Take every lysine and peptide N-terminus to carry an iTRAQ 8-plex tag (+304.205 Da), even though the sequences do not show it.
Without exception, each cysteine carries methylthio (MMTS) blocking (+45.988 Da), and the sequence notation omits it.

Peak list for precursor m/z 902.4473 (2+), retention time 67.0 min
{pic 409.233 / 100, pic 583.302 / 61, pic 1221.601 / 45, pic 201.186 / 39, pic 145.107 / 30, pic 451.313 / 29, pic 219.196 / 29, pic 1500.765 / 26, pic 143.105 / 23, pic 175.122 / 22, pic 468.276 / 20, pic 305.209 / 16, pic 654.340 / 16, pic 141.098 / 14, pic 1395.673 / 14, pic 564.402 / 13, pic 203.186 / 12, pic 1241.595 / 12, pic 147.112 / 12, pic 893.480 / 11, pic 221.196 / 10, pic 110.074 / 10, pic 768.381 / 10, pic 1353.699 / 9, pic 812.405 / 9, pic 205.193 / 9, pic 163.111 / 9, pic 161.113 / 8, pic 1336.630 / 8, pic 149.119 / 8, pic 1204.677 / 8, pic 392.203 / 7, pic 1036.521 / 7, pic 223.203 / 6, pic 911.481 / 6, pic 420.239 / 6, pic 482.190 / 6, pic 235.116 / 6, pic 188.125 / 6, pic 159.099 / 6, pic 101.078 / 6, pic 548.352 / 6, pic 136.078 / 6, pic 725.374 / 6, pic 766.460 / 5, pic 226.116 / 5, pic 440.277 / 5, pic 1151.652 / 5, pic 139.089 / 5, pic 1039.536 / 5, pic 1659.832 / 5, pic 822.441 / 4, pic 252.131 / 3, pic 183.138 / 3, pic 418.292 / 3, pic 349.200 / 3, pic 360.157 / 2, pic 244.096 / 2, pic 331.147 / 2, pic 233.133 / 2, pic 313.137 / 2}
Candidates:
* YDPINEPFDPHR | 90%
Matched intensity: 36%
Bond coverage: 4 of 11
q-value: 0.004
Protein: GrpE protein homolog (Lalb_Chr04g0248181, A0A6A4QKQ3)
Protein positions: 276-287
Residues the ladder does not order: P3-E6, P7-D9, P10-R12
Annotated peaks:
{pic 409.233 / 100 y3, pic 583.302 / 61 b2, pic 1221.601 / 45 y10, pic 201.186 / 39 none, pic 145.107 / 30 none, pic 451.313 / 29 none, pic 219.196 / 29 none, pic 1500.765 / 26 none, pic 143.105 / 23 none, pic 175.122 / 22 none, pic 468.276 / 20 b1, pic 305.209 / 16 none, pic 654.340 / 16 none, pic 141.098 / 14 none, pic 1395.673 / 14 b9, pic 564.402 / 13 none, pic 203.186 / 12 none, pic 1241.595 / 12 none, pic 147.112 / 12 none, pic 893.480 / 11 none, pic 221.196 / 10 none, pic 110.074 / 10 none, pic 768.381 / 10 y6, pic 1353.699 / 9 none, pic 812.405 / 9 none, pic 205.193 / 9 none, pic 163.111 / 9 none, pic 161.113 / 8 none, pic 1336.630 / 8 y11, pic 149.119 / 8 none, pic 1204.677 / 8 none, pic 392.203 / 7 y3-NH3, pic 1036.521 / 7 b6, pic 223.203 / 6 none, pic 911.481 / 6 none, pic 420.239 / 6 none, pic 482.190 / 6 none, pic 235.116 / 6 none, pic 188.125 / 6 none, pic 159.099 / 6 none, pic 101.078 / 6 none, pic 548.352 / 6 none, pic 136.078 / 6 immonium Y, pic 725.374 / 6 none, pic 766.460 / 5 none, pic 226.116 / 5 none, pic 440.277 / 5 a1, pic 1151.652 / 5 none, pic 139.089 / 5 none, pic 1039.536 / 5 none, pic 1659.832 / 5 none, pic 822.441 / 4 none, pic 252.131 / 3 none, pic 183.138 / 3 none, pic 418.292 / 3 none, pic 349.200 / 3 none, pic 360.157 / 2 int PFD, pic 244.096 / 2 none, pic 331.147 / 2 none, pic 233.133 / 2 none, pic 313.137 / 2 none}

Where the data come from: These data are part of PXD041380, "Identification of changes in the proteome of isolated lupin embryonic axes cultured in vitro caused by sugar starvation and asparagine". The study covers Lupinus albus and Lupinus mutabilis. Conditions of this sample: material: embryonic axes; time: 96 h in vitro culture; medium: Heller medium. The protease used was trypsin. Instrument | Q Exactive.